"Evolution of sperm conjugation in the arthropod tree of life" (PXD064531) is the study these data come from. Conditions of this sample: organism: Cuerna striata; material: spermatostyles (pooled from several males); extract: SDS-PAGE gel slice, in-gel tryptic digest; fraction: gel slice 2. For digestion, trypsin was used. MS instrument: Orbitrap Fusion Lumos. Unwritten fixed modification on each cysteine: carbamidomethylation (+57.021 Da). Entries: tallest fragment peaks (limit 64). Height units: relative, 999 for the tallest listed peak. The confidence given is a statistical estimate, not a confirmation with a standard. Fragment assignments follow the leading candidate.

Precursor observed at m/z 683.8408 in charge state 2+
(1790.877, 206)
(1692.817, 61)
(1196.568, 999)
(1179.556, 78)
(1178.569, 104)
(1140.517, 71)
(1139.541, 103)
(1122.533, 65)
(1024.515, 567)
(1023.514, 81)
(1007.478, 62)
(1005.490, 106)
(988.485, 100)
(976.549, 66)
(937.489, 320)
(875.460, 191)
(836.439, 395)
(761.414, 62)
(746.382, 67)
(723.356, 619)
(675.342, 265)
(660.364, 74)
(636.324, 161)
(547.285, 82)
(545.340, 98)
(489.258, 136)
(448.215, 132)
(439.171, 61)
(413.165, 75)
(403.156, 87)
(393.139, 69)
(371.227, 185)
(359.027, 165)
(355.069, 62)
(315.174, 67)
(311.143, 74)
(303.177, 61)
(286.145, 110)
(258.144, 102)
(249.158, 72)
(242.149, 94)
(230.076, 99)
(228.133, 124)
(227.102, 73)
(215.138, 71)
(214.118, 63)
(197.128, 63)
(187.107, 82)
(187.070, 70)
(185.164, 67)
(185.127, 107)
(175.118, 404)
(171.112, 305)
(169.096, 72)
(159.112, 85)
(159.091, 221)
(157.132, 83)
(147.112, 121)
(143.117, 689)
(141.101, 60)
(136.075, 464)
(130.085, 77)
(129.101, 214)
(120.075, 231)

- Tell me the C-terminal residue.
  Arginine, i.e. R.

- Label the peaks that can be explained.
  175.118 = y1, 303.177 = y2, 489.258 = y3, 636.324 = y4, 723.356 = y5, 836.439 = y6, 937.489 = y7, 1024.515 = y8, 1139.541 = y9, 1196.568 = y10, 171.112 = b2, 228.133 = b3, 286.145 = y2-NH3, 1007.478 = y8-NH3, 1122.533 = y9-NH3, 1178.569 = y10-H2O, 1179.556 = y10-NH3, 143.117 = a2, 197.128 = internal-TL-H2O, 215.138 = internal-TL, 159.091 = Imm-W

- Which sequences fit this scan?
  AVGDSTLSFWQR (confident, 99%)

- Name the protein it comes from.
  Uncharacterized protein (g.23544, A0A1B6FAE7, Cuerna arida), residues 194 to 205 (other genes whose proteins hold it: 2).

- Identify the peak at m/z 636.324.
  The ion y4 accounts for m/z 636.324: the last 4 residues (FWQR), charge 1+.

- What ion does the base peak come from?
  At m/z 1196.568 the ion is y10, which denotes the last 10 residues (GDSTLSFWQR), charge 1+.

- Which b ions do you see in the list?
  b2 and b3.